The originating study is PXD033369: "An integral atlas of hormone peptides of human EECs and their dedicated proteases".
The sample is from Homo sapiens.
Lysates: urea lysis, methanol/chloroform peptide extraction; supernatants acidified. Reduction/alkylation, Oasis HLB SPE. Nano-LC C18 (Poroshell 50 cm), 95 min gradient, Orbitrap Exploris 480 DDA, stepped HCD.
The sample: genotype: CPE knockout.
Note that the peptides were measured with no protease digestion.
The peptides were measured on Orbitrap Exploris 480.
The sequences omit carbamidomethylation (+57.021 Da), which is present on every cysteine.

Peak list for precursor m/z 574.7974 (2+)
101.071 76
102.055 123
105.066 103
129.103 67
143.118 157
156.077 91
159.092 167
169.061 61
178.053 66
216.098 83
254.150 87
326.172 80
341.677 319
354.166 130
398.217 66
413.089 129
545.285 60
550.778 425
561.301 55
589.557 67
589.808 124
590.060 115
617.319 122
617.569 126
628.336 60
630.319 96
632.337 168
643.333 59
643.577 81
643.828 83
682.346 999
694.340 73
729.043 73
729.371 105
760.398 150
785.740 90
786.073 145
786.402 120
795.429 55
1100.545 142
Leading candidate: [Gln->pyro-Glu]-QEIIPCRIH - 90%
Elemental formula: C50H81N15O14S; Mass error: -0.5 ppm; Bonds covered: 3 of 8; Protein's organism: Homo sapiens
What each peak is:
101.071  imm Q
102.055  imm E
156.077  y1
326.172  a3
341.677  y5^2
354.166  b3
398.217  y6^2
682.346  y5
795.429  y6